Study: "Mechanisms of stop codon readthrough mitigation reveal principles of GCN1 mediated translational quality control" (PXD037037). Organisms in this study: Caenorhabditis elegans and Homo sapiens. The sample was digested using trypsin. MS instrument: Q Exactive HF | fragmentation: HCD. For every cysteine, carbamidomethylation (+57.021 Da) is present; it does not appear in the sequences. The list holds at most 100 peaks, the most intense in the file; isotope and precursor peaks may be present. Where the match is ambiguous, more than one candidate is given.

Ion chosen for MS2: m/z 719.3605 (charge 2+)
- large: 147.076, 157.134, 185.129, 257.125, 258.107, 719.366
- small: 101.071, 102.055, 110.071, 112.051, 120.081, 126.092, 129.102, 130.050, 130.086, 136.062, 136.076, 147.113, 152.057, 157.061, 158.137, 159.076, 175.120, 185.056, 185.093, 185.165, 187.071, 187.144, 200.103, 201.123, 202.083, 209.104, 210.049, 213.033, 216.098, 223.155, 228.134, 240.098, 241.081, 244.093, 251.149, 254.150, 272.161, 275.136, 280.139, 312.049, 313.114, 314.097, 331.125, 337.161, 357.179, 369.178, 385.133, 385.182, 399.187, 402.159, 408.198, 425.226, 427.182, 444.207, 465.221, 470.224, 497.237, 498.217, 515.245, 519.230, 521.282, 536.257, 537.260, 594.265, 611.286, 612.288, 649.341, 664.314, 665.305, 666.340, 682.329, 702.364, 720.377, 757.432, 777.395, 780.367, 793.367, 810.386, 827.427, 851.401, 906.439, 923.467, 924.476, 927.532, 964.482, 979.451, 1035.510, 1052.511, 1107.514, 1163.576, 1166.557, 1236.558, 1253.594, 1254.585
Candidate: ALSNELQAHAQQQ (99%)
Mods: none
Formula: C59H96N20O22
Calculated monoisotopic mass: 1436.7008 Da
Mass error: +3.9 ppm
Matched intensity: 64%
Cleavages seen: 11 of 12
Source protein: DNA-directed RNA polymerase RpoA/D/Rpb3-type domain-containing protein (rpb-3, Q93338)
Organism: Caenorhabditis elegans
Observed mass: 1436.706 Da
Residues whose order the peaks leave open: A1-L2
Annotation:
101.071 → Q immonium
102.055 → E immonium
110.071 → H immonium
130.050 → y1-NH3+
147.076 → y1+
157.134 → a2+
158.137 → a2+ isotope
185.129 → b2+
200.103 → internal-QA
201.123 → internal-LS
202.083 → internal-SN
209.104 → internal-AH
216.098 → internal-NE-CO
244.093 → internal-NE
254.150 → b3-H2O+
257.125 → y2-H2O+
258.107 → y2-NH3+
272.161 → b3+
275.136 → y2+
280.139 → internal-AHA
313.114 → internal-SNE-H2O
331.125 → internal-SNE
337.161 → internal-QAH
357.179 → internal-NEL
369.178 → b4-NH3+
385.182 → y3-H2O+
408.198 → internal-QAHA
444.207 → internal-LSNE
465.221 → internal-HAQQ
497.237 → b5-H2O+
498.217 → b5-NH3+
515.245 → b5+
594.265 → y5-NH3+
611.286 → y5+
612.288 → y5+ isotope
665.305 → y6-NH3+
682.329 → y6+
793.367 → y7-NH3+
810.386 → y7+
827.427 → b8+
906.439 → y8-NH3+
923.467 → y8+
924.476 → y8+ isotope
964.482 → b9+
1035.510 → b10+
1052.511 → y9+
1163.576 → b11+
1166.557 → y10+
1236.558 → y11-NH3+
1253.594 → y11+